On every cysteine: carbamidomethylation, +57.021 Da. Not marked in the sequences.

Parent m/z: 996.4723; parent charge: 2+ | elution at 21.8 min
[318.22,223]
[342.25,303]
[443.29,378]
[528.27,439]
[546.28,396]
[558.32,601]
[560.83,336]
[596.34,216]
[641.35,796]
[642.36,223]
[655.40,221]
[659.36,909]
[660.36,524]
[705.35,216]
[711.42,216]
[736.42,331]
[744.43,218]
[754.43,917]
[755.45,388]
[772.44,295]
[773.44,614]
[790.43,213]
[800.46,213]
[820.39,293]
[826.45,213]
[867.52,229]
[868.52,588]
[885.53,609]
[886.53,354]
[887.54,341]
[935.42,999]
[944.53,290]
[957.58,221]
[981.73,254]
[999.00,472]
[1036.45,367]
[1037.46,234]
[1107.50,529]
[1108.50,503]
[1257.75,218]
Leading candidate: TISEDLLIATDDWDQEK
Estimated probability: 99%
Molecular formula: C86H134N20O34; Monoisotopic mass: 1990.9371 Da; Precursor mass error: -3.6 ppm; Matched intensity: 53%; Cleavages seen: 8 of 16; Taxon: Saccharomyces cerevisiae; Order not shown by the fragments: T1-D5, W13-K17
Assigned peaks:
m/z 705.35: y5
m/z 820.39: y6
m/z 935.42: y7
m/z 1036.45: y8
m/z 1107.50: y9
m/z 546.28: b5
m/z 659.36: b6
m/z 772.44: b7
m/z 885.53: b8
m/z 528.27: b5-H2O
m/z 641.35: b6-H2O
m/z 754.43: b7-H2O
m/z 867.52: b8-H2O
m/z 744.43: a7
m/z 642.36: b6-H2O 13C
m/z 755.45: b7-H2O 13C
m/z 886.53: b8 13C
m/z 1037.46: y8 13C

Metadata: The biological material was derived from Saccharomyces cerevisiae. Vacuoles isolated from stationary-phase yeast cells; label-free LC-MS/MS acquired on Orbitrap Eclipse and timsTOF Pro for cross-validation. Conditions of this sample: strain: BY4741; material: isolated vacuoles; genotype: vps35 deletion; time: stationary phase. Protein digestion was performed with trypsin. Fragment masses are of low resolution, good to about 0.5 m/z.